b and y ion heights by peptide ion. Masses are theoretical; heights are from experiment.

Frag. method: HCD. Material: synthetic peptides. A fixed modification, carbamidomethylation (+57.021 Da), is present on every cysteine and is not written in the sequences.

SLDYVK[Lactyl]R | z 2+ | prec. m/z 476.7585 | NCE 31
> 865.478 1 = y6
> 778.398 1 = b6
> 752.394 100 = y5
> 637.367 30 = y4
> 578.282 1 = b5
> 479.214 1 = b4
> 474.303 17 = y3
> 433.243 1 = y6^2
> 376.701 1 = y5^2
> 375.235 11 = y2
> 319.187 2 = y4^2
> 316.150 11 = b3
> 201.123 30 = b2
> 175.119 18 = y1

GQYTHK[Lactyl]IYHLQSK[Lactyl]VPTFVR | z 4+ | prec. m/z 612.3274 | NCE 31
> 1313.664 6 = b10
> 1200.580 4 = b9
> 1063.521 5 = b8
> 914.473 3 = b14^2
> 900.457 2 = b7
> 864.939 6 = b13^2
> 787.373 4 = b6
> 764.881 30 = b12^2
> 721.365 16 = b11^2
> 718.425 3 = y6
> 666.370 3 = y15^3
> 657.336 14 = b10^2
> 619.356 100 = y5
> 609.984 3 = b14^3
> 600.793 10 = b9^2
> 576.962 5 = b13^3
> 522.303 13 = y4
> 516.284 2 = y12^3
> 481.246 3 = b11^3
> 450.198 1 = b4
> 421.256 9 = y3
> 394.190 3 = b6^2
> 359.716 1 = y6^2
> 310.182 36 = y5^2
> 274.187 3 = y2
> 186.087 6 = b2
> 175.119 70 = y1

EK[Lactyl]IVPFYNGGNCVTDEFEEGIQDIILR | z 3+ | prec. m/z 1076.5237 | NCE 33
> 1677.833 40 = y14
> 1576.785 20 = y13
> 1461.758 14 = y12
> 1332.716 44 = y11
> 1185.647 50 = y10
> 1056.605 60 = y9
> 949.503 12 = b7
> 927.562 100 = y8
> 870.541 20 = y7
> 757.457 54 = y6
> 629.398 38 = y5
> 542.318 28 = b4
> 514.371 43 = y4
> 443.250 94 = b3
> 401.287 44 = y3
> 330.166 76 = b2
> 288.203 42 = y2
> 175.119 59 = y1

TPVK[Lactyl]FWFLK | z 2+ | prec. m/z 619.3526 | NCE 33
> 1136.650 16 = y8
> 1039.598 56 = y7
> 978.508 12 = b7
> 940.529 88 = y6
> 831.440 22 = b6
> 740.413 67 = y5
> 645.361 30 = b5
> 593.345 36 = y4
> 568.829 57 = y8^2
> 498.292 18 = b4
> 407.265 42 = y3
> 298.176 24 = b3
> 260.197 55 = y2
> 199.108 44 = b2
> 147.113 100 = y1

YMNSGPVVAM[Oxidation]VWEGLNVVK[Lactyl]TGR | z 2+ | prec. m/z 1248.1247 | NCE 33
> 1746.921 11 = y15
> 1647.852 30 = y14
> 1576.815 17 = y13
> 1429.780 46 = y12
> 1330.711 100 = y11
> 1144.632 52 = y10
> 1015.589 71 = y9
> 958.568 9 = y8
> 845.484 25 = y7
> 731.441 13 = y6
> 632.373 27 = y5
> 533.304 49 = y4
> 333.188 30 = y3
> 295.111 11 = b2
> 232.140 21 = y2
> 175.119 31 = y1

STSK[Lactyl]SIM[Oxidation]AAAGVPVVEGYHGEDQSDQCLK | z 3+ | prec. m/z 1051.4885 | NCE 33
> 563.267 48 = b5
> 260.197 100 = y2
> 189.087 71 = b2
> 147.113 86 = y1

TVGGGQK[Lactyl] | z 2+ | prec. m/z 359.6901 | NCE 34
> 518.257 93 = y5
> 315.166 7 = b4
> 258.145 12 = b3
> 201.123 100 = b2

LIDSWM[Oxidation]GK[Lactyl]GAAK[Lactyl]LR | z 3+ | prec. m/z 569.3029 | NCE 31
> 1091.588 7 = y9
> 944.552 38 = y8
> 887.531 5 = y7
> 819.371 4 = b7
> 766.395 5 = b13^2
> 762.349 1 = b6
> 740.367 2 = y12^2
> 687.415 100 = y6
> 639.337 5 = y10^2
> 630.393 10 = y5
> 609.795 3 = b11^2
> 559.356 29 = y4
> 488.319 8 = y3
> 444.269 10 = y7^2
> 344.211 2 = y6^2
> 342.202 19 = b3
> 288.203 22 = y2
> 244.663 4 = y3^2
> 227.175 28 = b2
> 175.119 79 = y1

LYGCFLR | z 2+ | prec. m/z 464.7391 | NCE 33
> 815.387 48 = y6
> 652.324 100 = y5
> 595.302 5 = y4
> 435.271 6 = y3
> 288.203 5 = y2
> 277.155 3 = b2
> 175.119 19 = y1